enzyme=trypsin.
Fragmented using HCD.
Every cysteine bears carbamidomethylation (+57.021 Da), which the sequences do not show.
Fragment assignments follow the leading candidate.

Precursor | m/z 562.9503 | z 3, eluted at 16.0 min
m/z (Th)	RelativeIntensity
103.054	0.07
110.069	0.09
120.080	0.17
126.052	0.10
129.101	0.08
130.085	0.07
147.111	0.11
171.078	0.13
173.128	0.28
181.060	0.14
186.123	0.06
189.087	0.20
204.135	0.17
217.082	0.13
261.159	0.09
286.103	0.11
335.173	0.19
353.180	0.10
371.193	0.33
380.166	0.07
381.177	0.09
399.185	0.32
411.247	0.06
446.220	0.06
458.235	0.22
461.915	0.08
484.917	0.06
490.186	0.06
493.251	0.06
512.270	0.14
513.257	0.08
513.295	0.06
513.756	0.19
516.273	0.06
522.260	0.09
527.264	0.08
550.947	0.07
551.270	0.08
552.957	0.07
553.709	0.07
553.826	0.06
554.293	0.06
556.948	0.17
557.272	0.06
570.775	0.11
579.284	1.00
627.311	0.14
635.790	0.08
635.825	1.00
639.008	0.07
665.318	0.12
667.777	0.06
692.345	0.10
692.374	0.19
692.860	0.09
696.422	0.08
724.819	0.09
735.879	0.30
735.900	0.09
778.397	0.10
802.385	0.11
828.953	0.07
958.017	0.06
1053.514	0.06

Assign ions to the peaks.
147.111 (y1 +K) | 204.135 (y2 +G) | 335.173 (y3 +M) | 665.318 (y6 +CAV) | 778.397 (y7 +I) | 458.235 (y8^2 +H) | 522.260 (y9^2 +Q) | 579.284 (y10^2 +N) | 635.825 (y11^2 +L) | 692.374 (y12^2 +L) | 461.915 (y12^3) | 735.879 (y13^2 +S) | 217.082 (b2 +ES) | 627.311 (b11^2) | 129.101 (y1-18) | 130.085 (y1-17) | 186.123 (y2-18) | 513.756 (y9-17^2) | 570.775 (y10-17^2) | 286.103 (b3-18) | 399.185 (b4-18) | 512.270 (b5-18) | 446.220 (b8-18^2) | 189.087 (a2) | 556.948 (precursor-18^3) | 557.272 (precursor-17^3) | 380.166 (internal-NQH) | 493.251 (internal-LNQH) | 110.069 (Imm-H)

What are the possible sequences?
ESSLLNQHICAVMGK, probability 99%